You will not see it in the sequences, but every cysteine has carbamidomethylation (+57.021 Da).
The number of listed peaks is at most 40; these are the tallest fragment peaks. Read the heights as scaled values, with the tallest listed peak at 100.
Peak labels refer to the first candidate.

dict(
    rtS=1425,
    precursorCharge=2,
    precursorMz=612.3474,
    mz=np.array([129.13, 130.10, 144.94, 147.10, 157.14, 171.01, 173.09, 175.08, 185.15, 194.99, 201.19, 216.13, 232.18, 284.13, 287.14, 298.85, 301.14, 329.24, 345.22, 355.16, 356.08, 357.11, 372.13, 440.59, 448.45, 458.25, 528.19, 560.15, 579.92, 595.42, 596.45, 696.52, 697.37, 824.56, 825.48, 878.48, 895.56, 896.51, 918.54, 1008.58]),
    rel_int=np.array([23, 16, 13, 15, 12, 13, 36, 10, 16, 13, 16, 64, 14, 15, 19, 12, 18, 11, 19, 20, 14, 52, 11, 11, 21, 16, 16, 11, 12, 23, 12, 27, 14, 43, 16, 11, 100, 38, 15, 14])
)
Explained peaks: y1-H2O at 157.14 | y1 at 175.08 | b3 at 216.13 | y2 at 232.18 | a4 at 301.14 | b4 at 329.24 | y3 at 345.22 | y8^2 at 448.45 | y4 at 458.25 | b6 at 528.19 | y5 at 595.42 | y5 isotope at 596.45 | y6 at 696.52 | y6 isotope at 697.37 | y7 at 824.56 | y7 isotope at 825.48 | y8-NH3 at 878.48 | y8 at 895.56 | y8 isotope at 896.51 | y9 at 1008.58
Proposed peptide: SGAIAQTHLLGR
Assignment confidence: 99%
Competing matches: n/a
Formula: C52H90N18O16
Calculated mass: 1222.6782 Da
Share of listed intensity explained: 59%
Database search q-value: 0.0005
From protein: Rab11 family-interacting protein 2 (RAB11FIP2, A0A8D0RAK9)
Protein positions: 243-254
Precursor neutral mass: 1222.680 Da

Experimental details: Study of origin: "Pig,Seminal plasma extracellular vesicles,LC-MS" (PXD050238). Taxon: Sus scrofa domesticus. Conditions of this sample: strain: Yorkshire; material: seminal plasma extracellular vesicles; extract: ultracentrifugation-isolated vesicles, urea lysis, FASP trypsin digest. Protein digestion was performed with trypsin. Spectra were recorded on Orbitrap Fusion using HCD fragmentation. Low-resolution MS/MS; allow 0.5 m/z on fragment masses.